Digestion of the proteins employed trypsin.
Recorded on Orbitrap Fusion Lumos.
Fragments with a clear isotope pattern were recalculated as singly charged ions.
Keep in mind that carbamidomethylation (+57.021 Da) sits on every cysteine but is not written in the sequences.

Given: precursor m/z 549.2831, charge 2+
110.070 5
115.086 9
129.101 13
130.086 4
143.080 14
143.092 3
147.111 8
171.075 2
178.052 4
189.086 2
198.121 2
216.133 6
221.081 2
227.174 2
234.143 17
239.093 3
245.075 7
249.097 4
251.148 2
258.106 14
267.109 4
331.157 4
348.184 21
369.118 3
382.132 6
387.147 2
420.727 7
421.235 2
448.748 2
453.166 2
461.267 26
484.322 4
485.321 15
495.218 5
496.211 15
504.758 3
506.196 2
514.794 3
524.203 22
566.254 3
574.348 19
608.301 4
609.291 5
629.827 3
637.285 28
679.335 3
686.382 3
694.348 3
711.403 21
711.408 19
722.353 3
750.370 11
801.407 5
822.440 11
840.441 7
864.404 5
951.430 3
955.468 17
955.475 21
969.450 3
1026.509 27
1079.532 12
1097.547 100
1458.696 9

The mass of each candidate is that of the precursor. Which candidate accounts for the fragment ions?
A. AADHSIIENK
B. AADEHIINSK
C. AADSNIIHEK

Answer: B (AADEHIINSK). b and y ion matches: 7 for A, 16 for B and 7 for C.

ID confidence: 99%
Peak labels:
147.111,y1
234.143,y2
348.184,y3
461.267,y4
574.348,y5
711.408,y6
840.441,y7
420.727,y7(2+)
955.475,y8
1026.509,y9
143.080,b2
258.106,b3
387.147,b4
524.203,b5
637.285,b6
750.370,b7
864.404,b8
129.101,y1-H2O
130.086,y1-NH3
216.133,y2-H2O
331.157,y3-NH3
822.440,y7-H2O
504.758,y9-H2O(2+)
506.196,b5-H2O
115.086,a2
496.211,a5
609.291,a6
1097.547,precursor
227.174,II internal
245.075,DE internal
251.148,HI internal
382.132,DEH internal
453.166,ADEH internal
495.218,DEHI internal
110.070,H immonium